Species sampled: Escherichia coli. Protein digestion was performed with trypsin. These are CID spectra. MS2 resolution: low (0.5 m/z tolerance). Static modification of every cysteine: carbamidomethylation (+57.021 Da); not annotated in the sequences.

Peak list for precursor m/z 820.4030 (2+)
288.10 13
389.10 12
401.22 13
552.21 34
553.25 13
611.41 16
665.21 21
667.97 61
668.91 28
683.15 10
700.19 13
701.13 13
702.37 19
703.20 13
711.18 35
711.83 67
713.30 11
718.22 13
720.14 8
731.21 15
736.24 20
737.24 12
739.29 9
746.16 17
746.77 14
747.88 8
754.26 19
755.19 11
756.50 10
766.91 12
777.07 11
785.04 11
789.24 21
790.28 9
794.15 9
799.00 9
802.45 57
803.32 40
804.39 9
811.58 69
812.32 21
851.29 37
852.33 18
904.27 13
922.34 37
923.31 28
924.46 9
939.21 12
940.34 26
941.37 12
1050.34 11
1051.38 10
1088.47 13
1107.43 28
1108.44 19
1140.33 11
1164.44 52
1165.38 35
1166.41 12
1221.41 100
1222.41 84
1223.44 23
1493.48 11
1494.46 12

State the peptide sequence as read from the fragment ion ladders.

For the precursor at m/z 820.4030 in charge state 2+, the neutral mass is 1638.791 Da.

y ions: C-terminus first, starting mass water plus a proton (19.018):
y? 389.10: +370.08 = residues not identified by this step
y? 552.21: +163.11 = possibly Y
y? 665.21: +113.00 = L/I
y? 736.24: +71.03 = A
y? 851.29: +115.05 = D
y? 922.34: +71.05 = A
y? 1050.34: +128.00 = K/Q
y? 1107.43: +57.09 = G
y? 1164.44: +57.01 = G
y? 1221.41: +56.97 = G
From the last y ion up to MH+: 418.39 = residues not identified by this step

Here is the b series, read from the N-terminus and starting from a proton (1.007):
b? 718.22: +717.21 = residues not identified by this step
b? 789.24: +71.02 = A
b? 904.27: +115.03 = D
b? 1088.47: +184.20 = a gap that fits A + L/I, or P + S (order open)
b? 1493.48: +405.01 = residues not identified by this step
The last b ion falls 128.31 short of MH+ minus water, which corresponds to K/Q

Given the precursor mass, the b ion at 1493.48 and the y ion at 389.10 break bonds that are 241.77 apart: a gap that fits E + L/I, or K/Q + N (order open)

Putting the steps together: [418.39]GGG(K/Q)ADAL[163.11][241.77](K/Q). This is not a full sequence. Each L may be isoleucine.

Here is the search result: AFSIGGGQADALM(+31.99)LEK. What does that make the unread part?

Gap 418.39 -> AFSI (418.222)
Gap 163.11 -> M(+31.99) (163.030)
Gap 241.77 -> LE (242.127)
Whole peptide: calculated 1638.792 Da, measured 1638.791.

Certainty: 90%
Fragment ions:
y3 +LEK: 389.10
y4 +M(+31.99): 552.21
y5 +L: 665.21
y6 +A: 736.24
y7 +D: 851.29
y8 +A: 922.34
y9 +Q: 1050.34
y10 +G: 1107.43
y11 +G: 1164.44
y12 +G: 1221.41
y12²⁺: 611.41
y13²⁺ +I: 667.97
y14²⁺ +S: 711.83
y15²⁺ +F: 785.04
b8: 718.22
b9 +A: 789.24
b10 +D: 904.27
b12 +AL: 1088.47
b15 +M(+31.99)LE: 1493.48
b3-H2O: 288.10
b8-H2O: 700.19
precursor-H2O²⁺: 811.58
y4 M+1: 553.25
y6 M+1: 737.24
b9 M+1: 790.28
y7 M+1: 852.33
y8 M+1: 923.31
y10 M+1: 1108.44
y11 M+1: 1165.38
y12 M+1: 1222.41
b15 M+1: 1494.46